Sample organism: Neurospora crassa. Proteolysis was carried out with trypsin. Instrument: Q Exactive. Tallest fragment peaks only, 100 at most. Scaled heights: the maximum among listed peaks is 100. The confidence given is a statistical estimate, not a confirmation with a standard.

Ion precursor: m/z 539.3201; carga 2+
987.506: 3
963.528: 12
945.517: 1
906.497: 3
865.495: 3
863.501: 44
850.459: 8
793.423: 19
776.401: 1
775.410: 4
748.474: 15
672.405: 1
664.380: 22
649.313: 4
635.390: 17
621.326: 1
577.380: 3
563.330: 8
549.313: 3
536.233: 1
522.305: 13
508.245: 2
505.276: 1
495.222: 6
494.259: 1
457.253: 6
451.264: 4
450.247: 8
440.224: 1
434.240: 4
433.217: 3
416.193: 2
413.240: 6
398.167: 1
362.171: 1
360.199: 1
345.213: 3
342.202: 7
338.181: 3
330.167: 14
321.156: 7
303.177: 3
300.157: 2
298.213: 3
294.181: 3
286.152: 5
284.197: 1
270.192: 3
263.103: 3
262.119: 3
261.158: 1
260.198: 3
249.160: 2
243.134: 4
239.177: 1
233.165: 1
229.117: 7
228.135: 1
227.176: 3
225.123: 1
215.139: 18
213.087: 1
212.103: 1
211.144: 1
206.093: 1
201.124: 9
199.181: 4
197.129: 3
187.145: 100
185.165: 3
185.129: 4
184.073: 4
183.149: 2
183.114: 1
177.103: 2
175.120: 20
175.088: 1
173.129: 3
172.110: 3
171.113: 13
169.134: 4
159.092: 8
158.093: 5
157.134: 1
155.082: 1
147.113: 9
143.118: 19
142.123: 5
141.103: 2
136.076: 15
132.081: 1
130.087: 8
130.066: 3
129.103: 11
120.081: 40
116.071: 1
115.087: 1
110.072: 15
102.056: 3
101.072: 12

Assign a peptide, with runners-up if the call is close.
TIDILALYR (confident)

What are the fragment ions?
136.076 → Imm-Y
157.134 → LA-CO internal
158.093 → y_1-NH3
175.120 → y_1
185.129 → LA internal
187.145 → a_2
197.129 → b_2-H2O
199.181 → IL-CO internal
201.124 → ID-CO internal
215.139 → b_2
227.176 → IL internal
229.117 → ID internal
298.213 → ILA internal
321.156 → y_2-NH3
330.167 → b_3
338.181 → y_2
342.202 → IDI internal
413.240 → DILA internal
434.240 → y_3-NH3
451.264 → y_3
505.276 → y_4-NH3
522.305 → y_4
635.390 → y_5
748.474 → y_6
863.501 → y_7